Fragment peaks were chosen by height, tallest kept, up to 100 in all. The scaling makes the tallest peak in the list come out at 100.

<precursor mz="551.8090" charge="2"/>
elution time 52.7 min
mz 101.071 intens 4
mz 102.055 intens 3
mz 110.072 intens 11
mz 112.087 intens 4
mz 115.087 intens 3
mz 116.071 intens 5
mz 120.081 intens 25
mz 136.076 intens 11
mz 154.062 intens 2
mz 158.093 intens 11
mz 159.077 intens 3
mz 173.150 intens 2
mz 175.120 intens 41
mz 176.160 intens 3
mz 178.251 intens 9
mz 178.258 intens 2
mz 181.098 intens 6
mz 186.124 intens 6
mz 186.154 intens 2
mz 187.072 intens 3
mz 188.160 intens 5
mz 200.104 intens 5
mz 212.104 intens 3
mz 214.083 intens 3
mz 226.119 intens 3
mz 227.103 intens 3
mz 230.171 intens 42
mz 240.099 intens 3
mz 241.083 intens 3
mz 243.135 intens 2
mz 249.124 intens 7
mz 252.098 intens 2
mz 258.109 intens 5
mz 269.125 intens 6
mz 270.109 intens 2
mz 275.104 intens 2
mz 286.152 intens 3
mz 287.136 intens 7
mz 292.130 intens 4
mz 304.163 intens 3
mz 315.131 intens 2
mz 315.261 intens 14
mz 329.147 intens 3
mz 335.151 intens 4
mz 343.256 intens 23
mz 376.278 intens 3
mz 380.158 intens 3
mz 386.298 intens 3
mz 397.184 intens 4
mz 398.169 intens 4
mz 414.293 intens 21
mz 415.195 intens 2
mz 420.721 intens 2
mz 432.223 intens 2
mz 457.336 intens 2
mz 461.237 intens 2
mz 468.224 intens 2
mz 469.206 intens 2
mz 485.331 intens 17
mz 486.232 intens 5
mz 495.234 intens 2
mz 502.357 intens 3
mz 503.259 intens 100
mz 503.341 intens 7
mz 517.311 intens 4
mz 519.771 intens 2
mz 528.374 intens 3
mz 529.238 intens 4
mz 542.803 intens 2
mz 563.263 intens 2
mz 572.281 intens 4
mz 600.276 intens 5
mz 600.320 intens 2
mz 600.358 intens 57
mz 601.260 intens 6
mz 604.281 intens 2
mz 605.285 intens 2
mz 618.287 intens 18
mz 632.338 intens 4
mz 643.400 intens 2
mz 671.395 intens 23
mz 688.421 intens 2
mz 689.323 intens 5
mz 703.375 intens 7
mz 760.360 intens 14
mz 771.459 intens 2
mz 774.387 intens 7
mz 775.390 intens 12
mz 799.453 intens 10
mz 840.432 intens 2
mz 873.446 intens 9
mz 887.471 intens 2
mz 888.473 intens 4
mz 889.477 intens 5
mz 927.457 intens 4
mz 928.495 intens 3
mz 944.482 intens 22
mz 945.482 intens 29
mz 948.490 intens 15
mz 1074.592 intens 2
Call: (+229.16)-LAAN(+0.98)AQER
Probability correct: 99%
Lower-ranked matches: none in contention
Modified residues: a TMT 6/10/11-plex tag on the N-terminus and deamidation on N4
Elemental formula: C43[13C]4H80N13[15N]O16
Precursor mass error: +4.8 ppm
Cleavages seen: 7 of 7
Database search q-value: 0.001
Protein match: Oligopeptide/dipeptide ABC transporter, ATPase subunit (Dhaf_3017, B8FZX9)
Residues: 123-130
Order not shown by the fragments: none
Matched peaks: {"101.071": "Q immonium", "102.055": "E immonium", "112.087": "R-NH3 immonium", "158.093": "y1-NH3", "159.077": "internal AN(+0.98)-CO", "175.120": "y1", "187.072": "internal AN(+0.98)", "200.104": "internal AQ", "230.171": "cleaved tag", "240.099": "internal QE-H2O", "258.109": "internal QE", "286.152": "y2-H2O", "287.136": "y2-NH3", "304.163": "y2", "315.131": "internal N(+0.98)AQ", "315.261": "a1", "329.147": "internal AQE", "343.256": "b1", "386.298": "a2", "414.293": "b2", "415.195": "y3-NH3", "432.223": "y3", "457.336": "a3", "485.331": "b3", "486.232": "y4-NH3", "503.259": "y4", "542.803": "precursor-H2O^2", "600.276": "y5-H2O", "600.358": "b4", "601.260": "y5-NH3", "618.287": "y5", "643.400": "a5", "671.395": "b5", "689.323": "y6", "760.360": "y7", "771.459": "a6", "799.453": "b6", "928.495": "b7"}

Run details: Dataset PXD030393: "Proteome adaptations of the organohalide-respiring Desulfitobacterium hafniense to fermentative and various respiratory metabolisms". Source organism: Desulfitobacterium hafniense DCB-2. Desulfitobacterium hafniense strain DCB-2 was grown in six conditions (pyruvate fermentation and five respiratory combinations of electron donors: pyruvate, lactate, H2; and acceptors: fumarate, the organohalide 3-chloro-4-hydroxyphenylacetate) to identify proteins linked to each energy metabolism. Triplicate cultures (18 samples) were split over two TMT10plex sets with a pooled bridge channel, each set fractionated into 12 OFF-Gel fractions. Experimental condition: strain: DCB-2; material: cells; extract: OFF-Gel peptide fraction; fraction: 01. enzyme=trypsin. Fragmentation by HCD; spectra measured on Orbitrap Fusion Lumos.